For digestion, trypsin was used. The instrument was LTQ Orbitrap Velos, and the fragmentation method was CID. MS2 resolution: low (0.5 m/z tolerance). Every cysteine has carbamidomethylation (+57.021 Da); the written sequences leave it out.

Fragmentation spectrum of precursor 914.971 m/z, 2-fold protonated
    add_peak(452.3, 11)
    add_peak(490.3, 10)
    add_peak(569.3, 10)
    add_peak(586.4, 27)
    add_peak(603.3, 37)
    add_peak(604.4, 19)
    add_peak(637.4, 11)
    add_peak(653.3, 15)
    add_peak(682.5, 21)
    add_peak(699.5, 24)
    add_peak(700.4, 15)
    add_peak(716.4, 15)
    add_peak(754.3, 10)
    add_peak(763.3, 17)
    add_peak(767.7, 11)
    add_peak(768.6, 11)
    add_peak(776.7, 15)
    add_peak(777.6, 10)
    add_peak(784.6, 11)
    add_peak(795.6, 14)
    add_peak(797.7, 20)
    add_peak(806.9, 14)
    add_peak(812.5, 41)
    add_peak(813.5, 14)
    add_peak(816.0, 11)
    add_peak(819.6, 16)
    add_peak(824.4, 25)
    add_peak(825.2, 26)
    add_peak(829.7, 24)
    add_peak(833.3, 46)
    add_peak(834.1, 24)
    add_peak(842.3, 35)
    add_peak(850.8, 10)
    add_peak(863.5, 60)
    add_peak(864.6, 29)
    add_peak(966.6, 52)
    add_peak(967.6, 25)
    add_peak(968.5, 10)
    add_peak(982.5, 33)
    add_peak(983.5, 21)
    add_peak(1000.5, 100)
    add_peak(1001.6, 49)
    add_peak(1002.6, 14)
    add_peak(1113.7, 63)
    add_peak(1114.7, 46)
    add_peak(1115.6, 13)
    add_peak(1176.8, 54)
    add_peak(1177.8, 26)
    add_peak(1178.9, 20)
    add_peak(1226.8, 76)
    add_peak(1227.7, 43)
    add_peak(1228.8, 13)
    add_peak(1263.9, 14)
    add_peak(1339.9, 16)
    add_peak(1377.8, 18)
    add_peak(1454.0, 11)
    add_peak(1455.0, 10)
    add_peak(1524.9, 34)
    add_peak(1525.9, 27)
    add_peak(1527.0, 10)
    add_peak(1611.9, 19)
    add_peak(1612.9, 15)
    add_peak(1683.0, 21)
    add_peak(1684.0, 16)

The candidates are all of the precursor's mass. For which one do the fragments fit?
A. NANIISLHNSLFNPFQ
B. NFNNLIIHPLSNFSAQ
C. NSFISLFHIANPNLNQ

Answer B: NFNNLIIHPLSNFSAQ. Compare the matched b and y ions: 6 for A, 23 for B and 4 for C.

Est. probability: 0.99
Interpreted peaks: 452.3 = y4+ | 490.3 = b4+ | 586.4 = b5-NH3+ | 603.3 = b5+ | 604.4 = b5+ isotope | 653.3 = y6+ | 699.5 = b6-NH3+ | 716.4 = b6+ | 784.6 = y14++ | 812.5 = b7-NH3+ | 813.5 = b7-NH3+ isotope | 829.7 = b7+ | 842.3 = b15++ | 863.5 = y8+ | 864.6 = y8+ isotope | 966.6 = b8+ | 967.6 = b8+ isotope | 1000.5 = y9+ | 1001.6 = y9+ isotope | 1113.7 = y10+ | 1114.7 = y10+ isotope | 1176.8 = b10+ | 1177.8 = b10+ isotope | 1226.8 = y11+ | 1227.7 = y11+ isotope | 1263.9 = b11+ | 1339.9 = y12+ | 1377.8 = b12+ | 1454.0 = y13+ | 1455.0 = y13+ isotope | 1524.9 = b13+ | 1525.9 = b13+ isotope | 1611.9 = b14+ | 1612.9 = b14+ isotope | 1683.0 = b15+ | 1684.0 = b15+ isotope